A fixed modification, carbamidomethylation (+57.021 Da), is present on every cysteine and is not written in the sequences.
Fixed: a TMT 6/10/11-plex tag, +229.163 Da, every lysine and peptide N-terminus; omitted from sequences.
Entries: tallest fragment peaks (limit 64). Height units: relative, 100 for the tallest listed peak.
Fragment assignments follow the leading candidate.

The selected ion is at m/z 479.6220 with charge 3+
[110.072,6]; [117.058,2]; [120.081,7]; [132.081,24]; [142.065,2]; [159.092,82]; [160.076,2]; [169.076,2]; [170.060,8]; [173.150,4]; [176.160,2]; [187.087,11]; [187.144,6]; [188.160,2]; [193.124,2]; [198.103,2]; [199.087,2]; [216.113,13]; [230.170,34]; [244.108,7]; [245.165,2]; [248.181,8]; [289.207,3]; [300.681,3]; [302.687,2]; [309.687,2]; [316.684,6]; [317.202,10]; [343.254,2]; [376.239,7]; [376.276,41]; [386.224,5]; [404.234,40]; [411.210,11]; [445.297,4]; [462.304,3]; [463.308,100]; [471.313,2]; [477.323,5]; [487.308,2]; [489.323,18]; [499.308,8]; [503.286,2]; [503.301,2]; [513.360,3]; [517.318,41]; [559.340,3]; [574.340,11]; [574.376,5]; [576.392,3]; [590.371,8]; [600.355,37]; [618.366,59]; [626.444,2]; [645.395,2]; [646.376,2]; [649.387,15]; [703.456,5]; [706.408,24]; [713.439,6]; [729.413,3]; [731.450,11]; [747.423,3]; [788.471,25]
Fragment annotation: 159.092 imm(W), 216.113 int GW-CO, 230.170 tag ion, 244.108 int GW, 289.207 a(1), 316.684 y(3)-NH3++, 317.202 b(1), 376.239 a(2), 376.276 y(1), 386.224 b(2)-H2O, 404.234 b(2), 445.297 y(2)-H2O, 463.308 y(2), 489.323 a(3), 499.308 b(3)-H2O, 517.318 b(3), 590.371 a(4), 600.355 b(4)-H2O, 618.366 b(4), 649.387 y(3), 703.456 a(5), 706.408 y(4), 713.439 b(5)-H2O, 731.450 b(5), 788.471 b(6)
Peptide matches: {"SSITLGWSK": "very strong, 99%"}
Molecular formula: C60[13C]8H111N13[15N]2O18
Monoisotopic mass: 1435.8441 Da
Error: +0.1 ppm
Cleavages seen: 8 of 8
Protein's organism: Mus musculus
Measured neutral mass: 1435.844 Da

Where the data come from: Sample origin: Mus musculus. Sample conditions: strain: C57BL/6J; material: heart left ventricle. The protease used was trypsin. For these measurements the instrument was Q Exactive and fragmentation was done by HCD.